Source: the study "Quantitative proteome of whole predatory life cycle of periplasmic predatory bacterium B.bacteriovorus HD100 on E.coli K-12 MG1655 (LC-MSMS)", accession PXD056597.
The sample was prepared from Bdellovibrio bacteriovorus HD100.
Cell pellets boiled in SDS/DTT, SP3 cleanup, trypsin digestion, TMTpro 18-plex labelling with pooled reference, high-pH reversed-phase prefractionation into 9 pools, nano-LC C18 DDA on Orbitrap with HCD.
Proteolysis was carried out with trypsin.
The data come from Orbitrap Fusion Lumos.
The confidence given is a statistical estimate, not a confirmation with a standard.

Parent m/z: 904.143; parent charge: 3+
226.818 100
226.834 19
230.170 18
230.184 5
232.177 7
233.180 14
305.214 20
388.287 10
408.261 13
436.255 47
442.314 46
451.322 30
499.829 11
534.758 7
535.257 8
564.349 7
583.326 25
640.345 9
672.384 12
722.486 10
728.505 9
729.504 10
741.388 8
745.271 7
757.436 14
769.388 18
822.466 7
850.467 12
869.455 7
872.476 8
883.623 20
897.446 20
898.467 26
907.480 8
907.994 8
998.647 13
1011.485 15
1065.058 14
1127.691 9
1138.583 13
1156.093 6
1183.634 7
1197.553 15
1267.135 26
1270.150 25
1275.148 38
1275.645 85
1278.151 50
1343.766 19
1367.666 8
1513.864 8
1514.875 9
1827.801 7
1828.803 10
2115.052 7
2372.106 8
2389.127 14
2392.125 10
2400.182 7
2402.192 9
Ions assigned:
m/z 451.322: y1
m/z 883.623: y2
m/z 442.314: y2 2+
m/z 998.647: y3
m/z 499.829: y3 2+
m/z 1127.691: y4
m/z 564.349: y4 2+
m/z 1343.766: y6
m/z 672.384: y6 2+
m/z 1513.864: y8
m/z 757.436: y8 2+
m/z 850.467: y10 2+
m/z 436.255: b1
m/z 583.326: b2
m/z 640.345: b3
m/z 769.388: b4
m/z 897.446: b5
m/z 1011.485: b6
m/z 1197.553: b8
m/z 1367.666: b10
m/z 1827.801: b14
m/z 408.261: a1
m/z 741.388: a4
m/z 869.455: a5
m/z 898.467: p-NH3 3+
m/z 305.214: tag ion
m/z 1514.875: y8 iso1
m/z 1828.803: b14 iso1
Ranked matches:
* (+304.21)-MFGEQNGEGISEEDK(+304.21)K(+304.21) (firm)
Chemical formula: C98[13C]21H191N23[15N]6O39S
Calculated mass: 2709.4101 Da
Intensity explained: 44%
Protein match: Hypothetical zinc metalloprotease (Bd3787, Q6MGY2)
Organism: Bdellovibrio bacteriovorus
Neutral mass: 2709.407 Da